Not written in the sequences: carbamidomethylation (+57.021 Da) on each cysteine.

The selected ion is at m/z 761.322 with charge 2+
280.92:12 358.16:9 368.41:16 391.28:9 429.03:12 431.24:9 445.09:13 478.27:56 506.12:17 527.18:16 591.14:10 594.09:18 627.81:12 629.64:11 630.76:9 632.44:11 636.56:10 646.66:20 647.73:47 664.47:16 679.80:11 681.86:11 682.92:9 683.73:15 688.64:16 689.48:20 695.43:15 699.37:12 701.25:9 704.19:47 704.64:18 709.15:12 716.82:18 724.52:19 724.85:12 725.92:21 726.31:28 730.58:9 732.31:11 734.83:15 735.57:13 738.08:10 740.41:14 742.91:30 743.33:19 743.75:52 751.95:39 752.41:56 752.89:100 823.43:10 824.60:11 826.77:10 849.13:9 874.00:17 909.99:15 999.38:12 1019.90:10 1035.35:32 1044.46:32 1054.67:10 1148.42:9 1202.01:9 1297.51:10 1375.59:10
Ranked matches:
1. NKDEPDDDDPFSK: 0.99
Chemical formula: C63H92N16O28
Theoretical neutral mass: 1520.6267 Da
Explained intensity: 22%
Bonds covered: 6 of 12
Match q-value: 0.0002
Measured neutral mass: 1520.629 Da
Ion assignments: b(3) at 358.16 | y(4) at 478.27 | b(6) at 699.37 | y(12)++ at 704.19 | precursor-H2O++ at 752.41 | y(7) at 823.43 | y(9) at 1035.35 | b(9) at 1044.46 | b(12) at 1375.59

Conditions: Sampled organism(s): Arabidopsis thaliana. The enzyme used for digestion was trypsin. Mass spectrometer: Orbitrap Fusion. Fragmentation method: CID. Fragment tolerance: 0.5 m/z.